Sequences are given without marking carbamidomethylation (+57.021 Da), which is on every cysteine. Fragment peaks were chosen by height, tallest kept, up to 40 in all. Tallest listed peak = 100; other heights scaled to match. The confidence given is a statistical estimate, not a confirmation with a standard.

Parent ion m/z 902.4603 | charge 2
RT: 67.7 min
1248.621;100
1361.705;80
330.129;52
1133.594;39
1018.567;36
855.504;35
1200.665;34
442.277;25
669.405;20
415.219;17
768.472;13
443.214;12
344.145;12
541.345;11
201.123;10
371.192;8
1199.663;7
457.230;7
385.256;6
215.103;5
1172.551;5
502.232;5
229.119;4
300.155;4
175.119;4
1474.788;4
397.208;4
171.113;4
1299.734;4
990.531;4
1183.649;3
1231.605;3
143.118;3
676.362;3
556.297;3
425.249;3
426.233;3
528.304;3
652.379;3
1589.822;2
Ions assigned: 175.119 y1, 385.256 y3, 442.277 y4, 541.345 y5, 669.405 y6, 768.472 y7, 855.504 y8, 1018.567 y9, 1133.594 y10, 1248.621 y11, 1361.705 y12, 1474.788 y13, 1589.822 y14, 215.103 b2, 330.129 b3, 443.214 b4, 556.297 b5, 425.249 y4-NH3, 652.379 y6-NH3, 1231.605 y11-NH3, 415.219 a4, 528.304 a5, 201.123 DI-CO internal, 229.119 DI internal, 344.145 DDI internal, 457.230 DDIL internal
Leading candidate: VDDILDDYSVQVGPIR
Certainty: 99%
Next best: n/a
Monoisotopic mass: 1802.9050 Da
Mass error: +0.6 ppm
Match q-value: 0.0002

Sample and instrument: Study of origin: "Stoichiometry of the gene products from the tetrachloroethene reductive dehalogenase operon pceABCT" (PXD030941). Protease: trypsin. Mass spectrometer used: Orbitrap Exploris 480.